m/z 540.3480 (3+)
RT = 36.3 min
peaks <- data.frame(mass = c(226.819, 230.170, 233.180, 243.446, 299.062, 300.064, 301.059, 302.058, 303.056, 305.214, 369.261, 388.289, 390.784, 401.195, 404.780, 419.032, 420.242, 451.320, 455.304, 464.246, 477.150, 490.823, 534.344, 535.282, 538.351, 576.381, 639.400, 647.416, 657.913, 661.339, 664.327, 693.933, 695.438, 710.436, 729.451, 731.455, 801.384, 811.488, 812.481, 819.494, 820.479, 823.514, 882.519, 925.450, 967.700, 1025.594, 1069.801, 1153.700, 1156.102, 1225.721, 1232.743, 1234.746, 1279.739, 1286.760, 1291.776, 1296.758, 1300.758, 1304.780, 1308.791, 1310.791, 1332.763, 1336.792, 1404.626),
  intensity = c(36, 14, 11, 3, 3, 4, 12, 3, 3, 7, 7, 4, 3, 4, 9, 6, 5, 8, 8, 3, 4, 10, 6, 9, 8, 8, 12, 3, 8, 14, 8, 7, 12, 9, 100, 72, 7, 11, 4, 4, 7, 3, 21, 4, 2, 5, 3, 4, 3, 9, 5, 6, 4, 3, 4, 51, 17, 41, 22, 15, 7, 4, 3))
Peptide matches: {"(tmtpro)-K(tmtpro)ATATSK(tmtpro)": "confident, 99%"}
Elemental formula: C53[13C]21H130N12[15N]6O20; Mass error: -0.8 ppm; Share of listed intensity explained: 16%; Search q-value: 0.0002; Species: Bdellovibrio bacteriovorus; Order not shown by the fragments: none
Assigned peaks:
| m/z | ion |
|---|---|
| 451.32 | y1+ +K(tmtpro) |
| 538.35 | y2+ +S |
| 639.40 | y3+ +T |
| 710.44 | y4+ +A |
| 811.49 | y5+ +T |
| 882.52 | y6+ +A |
| 369.26 | b1++ +(tmtpro)-K(tmtpro) |
| 404.78 | b2++ +A |
| 455.30 | b3++ +T |
| 490.82 | b4++ +A |
| 534.34 | prec-H2O+++ |
| 305.21 | cleaved tag |
Looks chimeric with: (tmtpro)-TATIEHEATTSR (3+, m/z 540.95): y4+ 464.25, y5+ 535.28, y6+ 664.33, y7+ 801.38, b5+ 820.48

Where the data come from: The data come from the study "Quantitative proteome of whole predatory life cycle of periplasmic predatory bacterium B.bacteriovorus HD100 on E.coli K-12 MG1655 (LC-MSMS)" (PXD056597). The sample comes from Bdellovibrio bacteriovorus HD100. Conditions of this sample: strain: HD100 and K-12 MG1655; material: cell pellet; genotype: wild type; medium: Ca/HEPES buffer. Enzyme: trypsin. The mass spectrometer used for acquisition was Orbitrap Fusion Lumos.